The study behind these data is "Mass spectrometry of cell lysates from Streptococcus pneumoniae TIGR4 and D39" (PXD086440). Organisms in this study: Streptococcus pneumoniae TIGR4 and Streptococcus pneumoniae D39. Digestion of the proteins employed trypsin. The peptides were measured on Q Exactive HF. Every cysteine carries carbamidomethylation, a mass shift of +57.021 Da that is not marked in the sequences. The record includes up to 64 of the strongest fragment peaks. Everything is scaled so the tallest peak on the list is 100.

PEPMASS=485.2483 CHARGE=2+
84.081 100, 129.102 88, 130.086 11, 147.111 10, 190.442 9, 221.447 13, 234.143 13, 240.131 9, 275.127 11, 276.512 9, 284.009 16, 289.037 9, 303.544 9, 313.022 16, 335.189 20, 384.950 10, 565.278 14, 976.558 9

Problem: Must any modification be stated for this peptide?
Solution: No, none.

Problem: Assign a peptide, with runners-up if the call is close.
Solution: KEFTETSK
Conf.: confident

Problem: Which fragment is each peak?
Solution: 84.081 (immonium K-NH3); 129.102 (y1-H2O); 130.086 (y1-NH3); 147.111 (y1); 234.143 (y2); 240.131 (b2-H2O); 335.189 (y3); 565.278 (y5)

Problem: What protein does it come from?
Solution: Polyribonucleotide nucleotidyltransferase (pnp, Q97S28, Streptococcus pneumoniae), residues 727 to 734.